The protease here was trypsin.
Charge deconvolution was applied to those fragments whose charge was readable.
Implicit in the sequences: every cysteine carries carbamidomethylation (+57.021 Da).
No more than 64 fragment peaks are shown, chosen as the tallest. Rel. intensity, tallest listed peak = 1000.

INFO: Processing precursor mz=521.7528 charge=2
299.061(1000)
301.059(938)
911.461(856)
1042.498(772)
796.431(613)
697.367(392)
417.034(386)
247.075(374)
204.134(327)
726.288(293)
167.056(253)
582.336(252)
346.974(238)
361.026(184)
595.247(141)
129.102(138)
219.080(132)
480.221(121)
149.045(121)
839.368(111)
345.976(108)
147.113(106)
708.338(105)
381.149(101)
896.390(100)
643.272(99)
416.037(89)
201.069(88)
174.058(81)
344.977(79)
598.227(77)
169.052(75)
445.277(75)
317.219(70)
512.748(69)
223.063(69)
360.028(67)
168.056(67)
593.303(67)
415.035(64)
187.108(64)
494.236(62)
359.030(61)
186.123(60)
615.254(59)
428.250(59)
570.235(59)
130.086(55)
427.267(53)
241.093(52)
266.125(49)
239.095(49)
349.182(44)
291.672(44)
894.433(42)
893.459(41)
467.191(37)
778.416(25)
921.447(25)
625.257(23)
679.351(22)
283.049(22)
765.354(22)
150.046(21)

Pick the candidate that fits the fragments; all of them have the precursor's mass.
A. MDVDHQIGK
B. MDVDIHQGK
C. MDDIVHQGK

The answer is A. Count of matched b and y ions: 15 for A, 11 for B and 7 for C.

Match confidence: 0.99
Peak labels:
mz,ion
129.10,y1-H2O+
130.09,y1-NH3+
147.11,y1+
186.12,y2-H2O+
187.11,y2-NH3+
204.13,y2+
219.08,a2+
247.08,b2+
266.13,internal HQ
291.67,y5++
317.22,y3+
349.18,y6++
381.15,internal DHQ
427.27,y4-H2O+
428.25,y4-NH3+
445.28,y4+
467.19,internal DVDH
480.22,internal VDHQ
494.24,internal DHQI
512.75,precursor-H2O++
570.24,a5+
582.34,y5+
598.23,b5+
679.35,y6-H2O+
697.37,y6+
726.29,b6+
778.42,y7-H2O+
796.43,y7+
839.37,b7+
894.43,y8-NH3+
896.39,b8+
911.46,y8+
1042.50,precursor+